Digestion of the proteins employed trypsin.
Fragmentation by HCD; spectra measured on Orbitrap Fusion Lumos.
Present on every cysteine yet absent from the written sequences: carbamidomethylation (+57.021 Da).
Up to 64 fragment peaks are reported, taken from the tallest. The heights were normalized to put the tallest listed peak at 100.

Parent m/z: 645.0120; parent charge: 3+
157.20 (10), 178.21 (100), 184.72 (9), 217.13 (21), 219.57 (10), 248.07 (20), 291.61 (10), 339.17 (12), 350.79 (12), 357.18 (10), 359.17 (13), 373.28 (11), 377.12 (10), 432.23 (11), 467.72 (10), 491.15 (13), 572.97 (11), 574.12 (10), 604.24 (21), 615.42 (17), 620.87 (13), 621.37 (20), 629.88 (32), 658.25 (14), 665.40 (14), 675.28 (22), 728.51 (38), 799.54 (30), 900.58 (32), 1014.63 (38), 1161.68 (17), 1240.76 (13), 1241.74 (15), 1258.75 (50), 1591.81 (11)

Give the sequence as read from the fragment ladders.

Charge 3+ and m/z 645.0120 put the neutral mass of the precursor at 1932.014 Da.

The y ions, taken from the C-terminus, build up from water plus a proton (19.018):
y(n) 373.28: +354.26 = an unresolved gap
y(n) 615.42: +242.14 = possibly E + L/I, or K + N
y(n) 728.51: +113.09 = L/I
y(n) 799.54: +71.03 = A
y(n) 900.58: +101.04 = T
y(n) 1014.63: +114.05 = N
y(n) 1161.68: +147.05 = F
y(n) 1258.75: +97.07 = P
Delta mass, final y ion to intact peptide (MH+): 674.27 = an unresolved gap

Starting from a proton (1.007), the b series reads from the N-terminus:
b2 248.07: +247.06 = possibly C(+57.02) + S
b3 377.12: +129.05 = E
b4 491.15: +114.03 = N
b5 604.24: +113.09 = L/I
b6 675.28: +71.04 = A

What the steps support is [gap 247.06]ENLAPFNTAL[gap 242.14][gap 354.26]; they leave the rest open. L = Leu or Ile.

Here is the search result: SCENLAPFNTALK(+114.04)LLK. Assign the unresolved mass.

247.06 = SC(+57.02) (calculated 247.063)
242.14 = K(+114.04) (calculated 242.138)
354.26 = LLK (calculated 354.263)
The peptide's calculated mass is 1932.014 Da.

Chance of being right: 0.99
Peak annotations: 1258.75 y10, 1014.63 y8, 728.51 y5, 629.88 y10++, 900.58 y7, 799.54 y6, 675.28 b6, 604.24 b5, 248.07 b2, 621.37 y10-NH3++, 1161.68 y9, 615.42 y4, 1241.74 y10-NH3, 658.25 b6-NH3, 665.40 y11++, 1240.76 y10-H2O, 620.87 y10-H2O++, 359.17 internal PFN, 491.15 b4, 339.17 internal ENL-H2O, 373.28 y3, 357.18 internal ENL, 377.12 b3